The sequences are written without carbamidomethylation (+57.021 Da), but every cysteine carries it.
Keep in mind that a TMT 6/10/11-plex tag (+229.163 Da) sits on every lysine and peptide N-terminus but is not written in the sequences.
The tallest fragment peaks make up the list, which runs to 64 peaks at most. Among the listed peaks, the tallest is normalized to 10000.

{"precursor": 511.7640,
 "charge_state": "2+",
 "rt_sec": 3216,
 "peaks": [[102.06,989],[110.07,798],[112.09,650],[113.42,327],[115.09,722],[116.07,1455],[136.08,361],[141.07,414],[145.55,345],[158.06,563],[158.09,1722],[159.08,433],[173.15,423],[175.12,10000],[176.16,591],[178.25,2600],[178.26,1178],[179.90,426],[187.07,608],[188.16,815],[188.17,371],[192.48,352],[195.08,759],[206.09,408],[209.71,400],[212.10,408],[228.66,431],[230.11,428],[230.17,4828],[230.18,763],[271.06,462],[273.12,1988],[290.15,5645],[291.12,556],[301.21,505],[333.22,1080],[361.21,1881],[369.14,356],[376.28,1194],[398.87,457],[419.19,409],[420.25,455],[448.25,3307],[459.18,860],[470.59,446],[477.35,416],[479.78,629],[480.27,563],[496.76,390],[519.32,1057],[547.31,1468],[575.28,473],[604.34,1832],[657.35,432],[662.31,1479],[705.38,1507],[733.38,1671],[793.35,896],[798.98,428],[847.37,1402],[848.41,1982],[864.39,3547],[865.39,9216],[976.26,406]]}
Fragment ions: 102.06 -> imm E | 112.09 -> imm R-NH3 | 158.09 -> y1-NH3 | 159.08 -> int(GE-CO) | 175.12 -> y1 | 187.07 -> int(GE) | 230.17 -> whole tag | 273.12 -> y2-NH3 | 290.15 -> y2 | 333.22 -> a1 | 361.21 -> b1 | 419.19 -> y3 | 420.25 -> a2 | 448.25 -> b2 | 459.18 -> y4-NH3 | 519.32 -> a3 | 547.31 -> b3 | 575.28 -> y5 | 604.34 -> b4 | 662.31 -> y6 | 705.38 -> a5 | 733.38 -> b5 | 848.41 -> b6
Top hit: MSVGEDR, confident
Modifications: only the fixed ones | Elemental formula: C38[13C]4H72N11[15N]O15S | Calculated monoisotopic mass: 1021.5065 Da | Mass error: +6.8 ppm | Backbone bonds with an ion: 6 of 6 | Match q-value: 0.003 | From protein: Tyrosine--tRNA ligase (tyrS, B8G0N6) | Residues the ladder does not order: none

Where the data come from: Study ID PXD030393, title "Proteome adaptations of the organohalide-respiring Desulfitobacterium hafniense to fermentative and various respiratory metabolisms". The sample was obtained from Desulfitobacterium hafniense DCB-2. Conditions of this sample: strain: DCB-2; material: cells; extract: OFF-Gel peptide fraction; fraction: 02. The peptides result from digestion with trypsin. The instrument was Orbitrap Fusion Lumos, and the fragmentation method was HCD.